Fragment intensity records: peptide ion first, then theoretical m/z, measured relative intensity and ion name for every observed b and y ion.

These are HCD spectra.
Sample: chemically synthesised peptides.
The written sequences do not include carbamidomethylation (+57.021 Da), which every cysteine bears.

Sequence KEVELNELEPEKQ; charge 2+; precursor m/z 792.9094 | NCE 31
<147.076, 18> y1,<258.145, 22> b2,<275.171, 43> y2,<357.213, 12> b3,<404.214, 6> y3,<486.256, 9> b4,<501.267, 100> y4,<599.340, 15> b5
<630.309, 10> y5,<713.383, 5> b6,<743.393, 9> y6,<842.425, 15> b7,<872.436, 6> y7,<955.509, 19> b8,<986.479, 15> y8,<1084.552, 67> b9
<1099.563, 11> y9,<1228.606, 15> y10,<1310.647, 22> b11,<1327.674, 18> y11,<1438.742, 4> b12,<1456.717, 10> y12

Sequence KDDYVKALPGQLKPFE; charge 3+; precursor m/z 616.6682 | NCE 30
<148.060, 16> y1,<244.129, 7> b2,<295.129, 9> y2,<359.156, 7> b3,<392.182, 40> y3,<410.714, 12> b7++,<458.250, 100> y8++,<467.256, 26> b8++
<514.792, 9> y9++,<515.782, 5> b9++,<520.277, 12> y4,<522.219, 4> b4,<544.293, 2> b10++,<608.322, 6> b11++,<614.358, 5> y11++,<621.288, 22> b5
<633.361, 8> y5,<663.893, 2> y12++,<664.864, 5> b12++,<728.912, 4> b13++,<745.424, 3> y13++,<749.383, 13> b6,<761.419, 5> y6,<777.438, 4> b14++
<802.938, 6> y14++,<818.441, 14> y7,<820.420, 11> b7,<850.972, 1> b15++,<860.451, 12> y15++,<915.493, 59> y8,<933.504, 23> b8,<1028.578, 3> y9
<1099.615, 4> y10,<1328.721, 2> b12

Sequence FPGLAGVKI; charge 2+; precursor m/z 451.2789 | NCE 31
<132.102, 13> y1,<245.128, 13> b2,<260.197, 33> y2,<302.150, 8> b3,<359.265, 3> y3,<377.745, 100> y8++,<415.234, 3> b4,<416.287, 10> y4
<487.324, 20> y5,<543.293, 4> b6,<600.408, 7> y6,<642.361, 7> b7,<657.429, 56> y7,<754.482, 34> y8

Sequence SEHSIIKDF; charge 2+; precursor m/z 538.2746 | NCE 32
<166.086, 100> y1,<217.082, 49> b2,<281.113, 39> y2,<354.141, 37> b3,<409.208, 41> y3,<430.237, 69> y7++,<441.173, 22> b4,<455.735, 56> b8++
<522.292, 14> y4,<554.257, 40> b5,<635.376, 13> y5,<667.341, 36> b6,<722.408, 21> y6,<859.467, 10> y7,<910.463, 12> b8

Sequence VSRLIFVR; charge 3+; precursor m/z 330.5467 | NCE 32
<175.119, 50> y1,<274.187, 17> y2,<343.209, 20> b3,<402.266, 3> y6++,<421.256, 43> y3,<445.782, 100> y7++,<456.293, 7> b4,<534.340, 20> y4
<569.377, 2> b5,<647.424, 26> y5,<716.445, 5> b6

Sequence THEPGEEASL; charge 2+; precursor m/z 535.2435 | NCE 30
<110.071, 8> imm(H),<132.102, 46> y1,<219.134, 100> y2,<239.114, 25> b2,<290.171, 4> y3,<326.140, 8> b6++,<368.156, 54> b3,<390.662, 15> b7++
<426.180, 17> b8++,<469.696, 11> b9++,<522.231, 9> b5,<651.273, 33> b6,<780.316, 64> b7,<851.353, 79> b8,<938.385, 25> b9

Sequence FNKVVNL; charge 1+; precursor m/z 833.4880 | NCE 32
<246.145, 5> y2,<262.119, 21> b2,<390.214, 32> b3,<489.282, 100> b4,<572.377, 8> y5,<588.350, 43> b5,<702.393, 9> b6

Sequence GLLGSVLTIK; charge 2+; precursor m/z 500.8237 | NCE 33
<147.113, 6> y1,<171.113, 29> b2,<260.197, 6> y2,<284.197, 5> b3,<361.245, 15> y3,<415.771, 4> y8++,<474.329, 11> y4,<573.397, 7> y5
<660.429, 20> y6,<717.451, 100> y7,<830.535, 52> y8

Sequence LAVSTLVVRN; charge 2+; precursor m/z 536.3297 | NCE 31
<133.061, 2> y1,<185.128, 62> b2,<284.197, 11> b3,<289.162, 8> y2,<388.230, 17> y3,<444.269, 1> y8++,<472.277, 1> b5,<487.299, 34> y4
<585.361, 1> b6,<600.383, 29> y5,<701.430, 36> y6,<788.462, 100> y7,<887.531, 49> y8,<958.568, 17> y9

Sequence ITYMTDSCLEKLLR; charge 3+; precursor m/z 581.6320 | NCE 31
<175.119, 11> y1,<215.139, 32> b2,<288.203, 10> y2,<378.202, 3> b3,<401.287, 10> y3,<466.273, 3> y7++,<509.789, 23> y8++,<529.382, 12> y4
<567.303, 16> y9++,<617.827, 86> y10++,<658.425, 12> y5,<683.347, 77> y11++,<764.879, 100> y12++,<771.509, 11> y6,<815.402, 43> y13++,<931.539, 10> y7
<1018.571, 17> y8,<1133.598, 14> y9,<1234.646, 25> y10,<1365.687, 7> y11

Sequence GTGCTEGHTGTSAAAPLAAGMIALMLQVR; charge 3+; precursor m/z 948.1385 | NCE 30
<159.076, 2> b2,<175.119, 20> y1,<216.098, 2> b3,<274.187, 17> y2,<402.246, 28> y3,<515.330, 43> y4,<609.246, 5> b13++,<644.765, 10> b14++
<646.370, 54> y5,<680.283, 20> b15++,<728.810, 28> b16++,<742.428, 23> y14++,<759.455, 60> y6,<785.352, 17> b17++,<800.299, 6> b8,<820.870, 24> b18++
<830.492, 98> y7,<856.389, 13> b19++,<884.900, 24> b20++,<901.347, 5> b9,<943.576, 75> y8,<950.420, 11> b21++,<1006.962, 10> b22++,<1042.480, 4> b23++
<1074.616, 28> y9,<1131.638, 100> y10,<1202.675, 53> y11,<1273.712, 34> y12,<1288.522, 18> b14,<1359.559, 72> b15,<1483.849, 40> y14

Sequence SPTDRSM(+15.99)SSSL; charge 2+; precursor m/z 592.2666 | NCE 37
<132.102, 56> y1,<185.092, 71> b2,<219.134, 100> y2,<306.166, 6> y3,<322.654, 5> b6++,<396.171, 26> b7++,<439.687, 16> b8++,<483.203, 8> b9++
<548.751, 12> y10++,<557.268, 21> b5,<644.300, 16> b6,<783.367, 8> y7,<791.335, 36> b7,<878.367, 29> b8,<898.393, 14> y8,<965.399, 28> b9
<999.441, 43> y9,<1052.431, 14> b10,<1096.494, 8> y10

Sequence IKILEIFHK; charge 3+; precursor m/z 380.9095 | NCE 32
<147.113, 36> y1,<216.124, 5> y3++,<242.186, 34> b2,<272.666, 4> y4++,<284.172, 100> y2,<355.270, 28> b3,<393.729, 7> y6++,<431.240, 77> y3
<450.271, 4> y7++,<468.354, 7> b4,<514.319, 8> y8++,<544.324, 39> y4,<597.397, 11> b5,<673.367, 43> y5,<786.451, 64> y6,<899.535, 17> y7

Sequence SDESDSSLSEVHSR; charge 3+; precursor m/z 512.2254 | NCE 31
<175.119, 9> y1,<200.109, 3> y3++,<203.066, 82> b2,<249.643, 3> y4++,<262.151, 20> y2,<314.164, 2> y5++,<332.109, 17> b3,<357.680, 20> y6++
<399.210, 40> y3,<414.222, 14> y7++,<419.141, 3> b4,<457.738, 18> y8++,<498.278, 29> y4,<501.254, 29> y9++,<558.768, 20> y10++,<602.284, 31> y11++
<627.321, 26> y5,<666.805, 19> y12++,<714.353, 100> y6,<724.318, 5> y13++,<827.437, 29> y7,<914.469, 20> y8,<1001.501, 14> y9,<1116.528, 5> y10
<1203.560, 2> y11